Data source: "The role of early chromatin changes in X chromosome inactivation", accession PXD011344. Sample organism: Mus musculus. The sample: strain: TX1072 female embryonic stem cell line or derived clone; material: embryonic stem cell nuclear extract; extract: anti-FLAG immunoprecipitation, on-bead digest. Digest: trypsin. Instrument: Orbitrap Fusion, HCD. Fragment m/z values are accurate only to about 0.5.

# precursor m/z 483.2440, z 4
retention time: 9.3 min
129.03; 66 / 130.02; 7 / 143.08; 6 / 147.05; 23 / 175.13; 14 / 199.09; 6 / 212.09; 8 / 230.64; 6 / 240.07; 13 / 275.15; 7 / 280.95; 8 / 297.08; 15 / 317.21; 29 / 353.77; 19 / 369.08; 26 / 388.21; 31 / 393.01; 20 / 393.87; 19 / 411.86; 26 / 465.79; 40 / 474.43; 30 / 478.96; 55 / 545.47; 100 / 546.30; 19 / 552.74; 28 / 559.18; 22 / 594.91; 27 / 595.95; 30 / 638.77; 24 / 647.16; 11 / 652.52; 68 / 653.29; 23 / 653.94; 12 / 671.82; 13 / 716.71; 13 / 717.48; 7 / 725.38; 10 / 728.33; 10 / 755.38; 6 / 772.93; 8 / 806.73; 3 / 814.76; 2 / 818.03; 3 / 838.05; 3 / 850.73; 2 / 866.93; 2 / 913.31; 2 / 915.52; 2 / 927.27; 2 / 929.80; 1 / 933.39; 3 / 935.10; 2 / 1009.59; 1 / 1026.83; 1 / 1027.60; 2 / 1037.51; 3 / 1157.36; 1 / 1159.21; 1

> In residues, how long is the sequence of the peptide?
It has 17 residues.

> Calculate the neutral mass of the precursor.
Evaluating 4 × (m/z − 1.00728) gives 1928.947 Da.

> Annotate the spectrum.
129.03 b2++, 175.13 y1, 240.07 b2-NH3, 317.21 y3, 369.08 b3-NH3, 388.21 y4, 478.96 p-H2O++++, 545.47 y10++, 594.91 y11++, 647.16 y6, 652.52 y12++, 716.71 y13++, 725.38 b6-NH3, 772.93 y14++

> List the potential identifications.
QQELKDVGNRDQMAAAR
Posterior probability: 99%

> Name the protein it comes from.
Catenin alpha-1 (Ctnna1, P26231), residues 195 to 211.

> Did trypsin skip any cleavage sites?
The count is 2, after K5 and R10.